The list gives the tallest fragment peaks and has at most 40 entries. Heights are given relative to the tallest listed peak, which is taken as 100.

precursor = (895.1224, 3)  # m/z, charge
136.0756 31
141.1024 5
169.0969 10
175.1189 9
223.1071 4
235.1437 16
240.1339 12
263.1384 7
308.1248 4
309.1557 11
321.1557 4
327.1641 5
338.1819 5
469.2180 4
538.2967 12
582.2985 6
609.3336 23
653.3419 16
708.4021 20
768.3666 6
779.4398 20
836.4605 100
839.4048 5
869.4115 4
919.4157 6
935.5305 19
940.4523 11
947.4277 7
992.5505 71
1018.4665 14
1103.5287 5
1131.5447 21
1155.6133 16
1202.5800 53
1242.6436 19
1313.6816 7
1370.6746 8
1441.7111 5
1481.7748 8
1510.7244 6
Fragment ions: 175.1189 y1; 338.1819 y2; 538.2967 y4; 609.3336 y5; 708.4021 y6; 779.4398 y7; 836.4605 y8; 935.5305 y9; 992.5505 y10; 1155.6133 y11; 1242.6436 y12; 1313.6816 y13; 1481.7748 y15; 263.1384 b2; 947.4277 b8; 1018.4665 b9; 1131.5447 b10; 1202.5800 b11; 1370.6746 b13; 1441.7111 b14; 321.1557 y2-NH3; 1510.7244 b15-H2O; 235.1437 a2; 141.1024 AP-CO internal; 169.0969 AP internal; 240.1339 APA internal; 308.1248 SYG internal; 327.1641 PAAS internal; 469.2180 PYHA internal; 582.2985 PYHAL internal; 653.3419 PYHALA internal; 136.0756 imm(Y)
Top candidate: VYTADPYHALAPAASYGVGAVASLYR (prob. 0.99)
Modifications: none
Molecular formula: C124H183N31O36
Calculated monoisotopic mass: 2682.3442 Da
Backbone bonds with an ion: 17 of 25
Residues the ladder does not order: V1-Y2, T3-H8, P12-A13, S23-L24

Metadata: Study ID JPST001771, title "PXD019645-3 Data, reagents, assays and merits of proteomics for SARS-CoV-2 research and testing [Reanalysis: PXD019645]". Sample conditions: material: cells. Digestion protease: trypsin. MS instrument: Orbitrap Fusion Lumos.